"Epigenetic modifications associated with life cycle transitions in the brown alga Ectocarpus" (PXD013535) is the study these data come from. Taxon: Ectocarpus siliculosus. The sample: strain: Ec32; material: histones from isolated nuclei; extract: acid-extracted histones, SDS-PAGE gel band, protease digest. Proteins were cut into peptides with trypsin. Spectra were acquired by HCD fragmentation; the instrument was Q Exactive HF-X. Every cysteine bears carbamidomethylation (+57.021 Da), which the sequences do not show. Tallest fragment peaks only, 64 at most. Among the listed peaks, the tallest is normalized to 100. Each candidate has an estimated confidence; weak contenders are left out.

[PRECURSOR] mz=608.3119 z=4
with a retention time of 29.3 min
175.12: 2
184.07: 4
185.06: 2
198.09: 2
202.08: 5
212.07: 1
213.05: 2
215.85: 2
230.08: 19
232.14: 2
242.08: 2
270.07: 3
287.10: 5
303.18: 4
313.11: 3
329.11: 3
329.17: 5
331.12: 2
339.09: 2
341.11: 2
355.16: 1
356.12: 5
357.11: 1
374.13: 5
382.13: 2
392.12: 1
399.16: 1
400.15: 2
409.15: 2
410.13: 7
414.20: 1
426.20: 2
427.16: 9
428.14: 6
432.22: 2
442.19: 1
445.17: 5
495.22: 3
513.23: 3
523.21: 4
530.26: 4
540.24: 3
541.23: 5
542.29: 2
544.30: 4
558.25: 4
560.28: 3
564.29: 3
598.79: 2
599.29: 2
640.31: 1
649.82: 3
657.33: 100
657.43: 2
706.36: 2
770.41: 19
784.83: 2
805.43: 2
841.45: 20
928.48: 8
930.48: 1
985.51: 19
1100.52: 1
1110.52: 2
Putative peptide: AKEGYLQTQIGNPDGEDKPNKK
Reliability: 60%
Next best: none in contention
Precursor neutral mass: 2429.218 Da
Explained peaks: [(564.29, "y10++"), (649.82, "y12++"), (706.36, "y13++"), (841.45, "y7-NH3+"), (1110.52, "y10-NH3+")]
Probably mixed in: NDGSALPQEAGR [z=2] - y1+ 175.12, b2+ 230.08, y2+ 232.14, b3+ 287.10, y3+ 303.18, b4+ 374.13, y4+ 432.22, b5+ 445.17, b6+ 558.25, y5+ 560.28, y6+ 657.33, y7+ 770.41, y9+ 928.48, y10+ 985.51